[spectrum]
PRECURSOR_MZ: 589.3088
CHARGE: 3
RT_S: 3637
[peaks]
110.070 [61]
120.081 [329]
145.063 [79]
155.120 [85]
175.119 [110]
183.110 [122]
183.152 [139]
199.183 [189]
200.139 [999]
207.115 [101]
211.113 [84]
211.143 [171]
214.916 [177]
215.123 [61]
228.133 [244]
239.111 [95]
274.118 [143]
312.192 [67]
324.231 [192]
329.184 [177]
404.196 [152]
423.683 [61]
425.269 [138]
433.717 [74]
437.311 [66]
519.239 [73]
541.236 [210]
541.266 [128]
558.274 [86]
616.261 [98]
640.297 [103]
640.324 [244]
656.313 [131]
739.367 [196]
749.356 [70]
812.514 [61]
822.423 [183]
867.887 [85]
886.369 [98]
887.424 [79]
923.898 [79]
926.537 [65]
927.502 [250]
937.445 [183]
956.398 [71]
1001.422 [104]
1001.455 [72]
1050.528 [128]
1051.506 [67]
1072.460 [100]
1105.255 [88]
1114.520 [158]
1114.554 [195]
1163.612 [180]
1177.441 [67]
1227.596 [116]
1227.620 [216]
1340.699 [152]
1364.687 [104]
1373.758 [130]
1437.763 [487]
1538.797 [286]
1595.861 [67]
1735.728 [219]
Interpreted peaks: 175.119 = y1; 404.196 = y3; 640.324 = y5; 1001.455 = y8; 1114.520 = y9; 1227.620 = y10; 1340.699 = y11; 1437.763 = y12; 1538.797 = y13; 228.133 = b2; 329.184 = b3; 822.423 = y7-CH4SO; 1373.758 = y12-CH4SO; 200.139 = a2; 312.192 = internal-ITP; 324.231 = internal-PLL; 437.311 = internal-PLLL; 110.070 = imm. H
Potential peptides: {"NITPLLLDM[Oxidation]VVHNDR": "98%"}
Molecular formula: C76H128N22O24S
Calculated monoisotopic mass: 1764.9193 Da
Error: -8.3 ppm
Share of listed intensity explained: 42%
Bond coverage: 9 of 14
Protein match: Histone H2A (H2AB3, H2RHT0)
Position in protein: 82-96
Species: Pan troglodytes

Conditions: Species listed for the study: Pan troglodytes and Pongo pygmaeus. Conditions of this sample: material: sperm cells. For digestion, trypsin was used. For these measurements the instrument was Orbitrap Fusion.